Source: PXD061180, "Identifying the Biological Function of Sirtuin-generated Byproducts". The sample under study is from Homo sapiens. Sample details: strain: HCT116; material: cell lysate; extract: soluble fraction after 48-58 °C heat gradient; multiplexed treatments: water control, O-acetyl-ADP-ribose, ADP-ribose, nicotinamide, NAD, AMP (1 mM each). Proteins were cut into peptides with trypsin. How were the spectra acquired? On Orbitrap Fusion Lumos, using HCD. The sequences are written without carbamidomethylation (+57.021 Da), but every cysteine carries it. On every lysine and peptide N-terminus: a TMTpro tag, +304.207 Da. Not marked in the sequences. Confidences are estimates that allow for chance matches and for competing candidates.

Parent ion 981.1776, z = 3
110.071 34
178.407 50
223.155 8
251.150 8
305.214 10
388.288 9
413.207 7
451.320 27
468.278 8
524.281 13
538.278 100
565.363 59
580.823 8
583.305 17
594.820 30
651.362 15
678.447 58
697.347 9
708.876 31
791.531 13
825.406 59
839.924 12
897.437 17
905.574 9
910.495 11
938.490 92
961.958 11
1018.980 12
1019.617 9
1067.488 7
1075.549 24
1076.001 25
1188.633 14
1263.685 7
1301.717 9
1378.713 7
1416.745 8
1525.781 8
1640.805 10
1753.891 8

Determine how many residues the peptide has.
Peptide length = 19 residues.

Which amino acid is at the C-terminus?
It is lysine (K).

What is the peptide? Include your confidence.
YDNQIHIIDFDDENNIINK, probability 99%

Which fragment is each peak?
{"b6^2+": 538.278, "b5": 938.490, "b4": 825.406, "y2": 565.363, "y3": 678.447, "Imm-H": 110.071, "b9^2+": 708.876, "b7^2+": 594.820, "y1": 451.320, "b15^2+": 1076.001, "b6": 1075.549, "b12^2+": 897.437, "b2": 583.305, "b8^2+": 651.362, "b7": 1188.633, "y4": 791.531, "b11^2+": 839.924, "b14^2+": 1018.980, "a5": 910.495, "b13^2+": 961.958, "y11": 1640.805, "cleaved tag": 305.214, "b3": 697.347, "b8": 1301.717, "y6": 1019.617, "y5": 905.574, "y10": 1525.781, "y12": 1753.891, "internal IH": 251.150, "internal IH-CO": 223.155, "b1": 468.278, "b9": 1416.745, "b15-NH3^2+": 1067.488, "y8": 1263.685, "y9": 1378.713}

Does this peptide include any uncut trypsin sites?
Count: 0.

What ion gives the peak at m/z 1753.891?
m/z: 1753.891 | Ion: y12 | Description: the last 12 residues (IDFDDENNIINK), charge 1+